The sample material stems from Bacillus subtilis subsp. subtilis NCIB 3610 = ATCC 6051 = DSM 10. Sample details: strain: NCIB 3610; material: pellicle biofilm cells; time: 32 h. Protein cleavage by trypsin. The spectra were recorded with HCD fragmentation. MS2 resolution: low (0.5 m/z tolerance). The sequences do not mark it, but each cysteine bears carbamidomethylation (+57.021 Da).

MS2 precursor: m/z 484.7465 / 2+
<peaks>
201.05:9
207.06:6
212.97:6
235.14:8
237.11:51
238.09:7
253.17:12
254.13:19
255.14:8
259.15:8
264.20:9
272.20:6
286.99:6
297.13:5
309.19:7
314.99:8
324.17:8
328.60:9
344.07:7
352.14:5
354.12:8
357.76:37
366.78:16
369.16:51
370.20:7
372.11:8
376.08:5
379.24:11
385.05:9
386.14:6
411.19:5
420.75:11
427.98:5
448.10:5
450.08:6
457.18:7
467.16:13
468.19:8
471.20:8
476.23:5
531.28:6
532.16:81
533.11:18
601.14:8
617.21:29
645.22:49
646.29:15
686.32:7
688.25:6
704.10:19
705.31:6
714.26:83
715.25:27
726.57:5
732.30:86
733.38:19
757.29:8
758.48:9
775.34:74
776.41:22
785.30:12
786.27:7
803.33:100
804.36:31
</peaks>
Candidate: RPDYISAF [high, 99%]
Modified residues: none
Calculated monoisotopic mass: 967.4763 Da
Explained intensity: 56%
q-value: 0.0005
Protein match: Superoxide dismutase [Mn] (sodA, P54375)
Species: Bacillus subtilis
Observed mass: 967.478 Da
Termini: one end was not made by the enzyme
Order taken from the database: R1-P2
Peak annotations: 237.11 [y2 or b2-NH3] | 254.13 [b2] | 324.17 [y3] | 352.14 [b3-NH3] | 366.78 [b6 2+] | 369.16 [b3] | 370.20 [b3 13C] | 532.16 [b4] | 533.11 [b4 13C] | 645.22 [b5] | 646.29 [b5 13C] | 714.26 [b6-H2O] | 732.30 [b6] | 733.38 [b6 13C] | 785.30 [b7-H2O] | 803.33 [b7] | 804.36 [b7 13C]